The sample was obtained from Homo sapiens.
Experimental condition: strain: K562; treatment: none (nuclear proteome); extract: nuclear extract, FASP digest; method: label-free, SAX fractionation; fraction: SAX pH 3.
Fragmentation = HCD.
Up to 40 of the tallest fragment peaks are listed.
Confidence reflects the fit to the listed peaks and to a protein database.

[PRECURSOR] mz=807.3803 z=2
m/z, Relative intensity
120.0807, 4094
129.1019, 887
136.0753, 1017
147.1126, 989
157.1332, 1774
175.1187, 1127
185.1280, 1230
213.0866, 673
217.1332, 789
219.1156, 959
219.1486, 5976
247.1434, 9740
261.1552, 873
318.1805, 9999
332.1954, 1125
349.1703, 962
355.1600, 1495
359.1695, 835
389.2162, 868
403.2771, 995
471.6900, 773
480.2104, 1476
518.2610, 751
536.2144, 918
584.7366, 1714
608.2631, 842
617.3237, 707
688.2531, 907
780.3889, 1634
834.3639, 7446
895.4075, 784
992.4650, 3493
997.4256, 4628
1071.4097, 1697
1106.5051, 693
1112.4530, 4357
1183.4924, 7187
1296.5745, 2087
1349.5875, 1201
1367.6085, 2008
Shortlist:
- VFAIADYPEQMSDK | 0.99
PTMs: none | Molecular formula: C72H108N16O24S | Error: +1.1 ppm | Explained intensity: 79% | Backbone bonds with an ion: 10 of 13 | Order not shown by the fragments: V1-F2, P8-E9, S12-D13
Ions assigned: imm(F) (120.0807), y1-H2O (129.1019), imm(Y) (136.0753), y1 (147.1126), AI-CO internal (157.1332), AI internal (185.1280), a2 (219.1486), b2 (247.1434), b3 (318.1805), FAI internal (332.1954), y3 (349.1703), PEQ internal (355.1600), y4 (480.2104), y5 (608.2631), b6 (617.3237), b7 (780.3889), y7 (834.3639), y8 (997.4256), y9 (1112.4530), y10 (1183.4924), y11 (1296.5745), y12-H2O (1349.5875), y12 (1367.6085)
Probable co-eluting peptide: HFFHEDEEPFNPDYVEVDR/3 at m/z 807.69, with y1 (175.1187), y3 (389.2162), y7 (895.4075), y8 (992.4650), b8 (1071.4097), y9 (1106.5051)